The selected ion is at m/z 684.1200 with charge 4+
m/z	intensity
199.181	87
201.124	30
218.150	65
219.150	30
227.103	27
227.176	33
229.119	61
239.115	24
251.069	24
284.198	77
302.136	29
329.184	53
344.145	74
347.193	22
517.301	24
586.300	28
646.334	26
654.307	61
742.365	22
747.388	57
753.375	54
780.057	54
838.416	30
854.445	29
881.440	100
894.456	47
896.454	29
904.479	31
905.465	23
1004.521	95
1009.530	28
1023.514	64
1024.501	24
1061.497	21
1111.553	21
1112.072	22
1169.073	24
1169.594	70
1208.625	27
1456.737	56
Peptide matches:
  GLILDDVSLTHLTFGKEFTEAVEAK, probability 0.90
Elemental formula: C124H197N29O40; Source protein: Prohibitin 1 (PHB1, P35232); Organism: Homo sapiens; Precursor neutral mass: 2732.451 Da
Labelled peaks:
  199.18 internal LI-CO
  201.12 y2-NH3
  218.15 y2
  227.18 internal LI
  229.12 internal LD
  239.12 internal TH
  284.20 b3
  302.14 internal DVS
  329.18 y3-H2O
  344.15 internal LDD
  347.19 y3
  517.30 y5
  646.33 y6
  747.39 y7
  894.46 y8
  904.48 y16++
  1004.52 y18++
  1023.51 y9
  1111.55 y20++
  1169.07 y21++
  1208.63 y11
  1456.74 y13

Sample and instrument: The material is from Homo sapiens. The fragmentation method was HCD.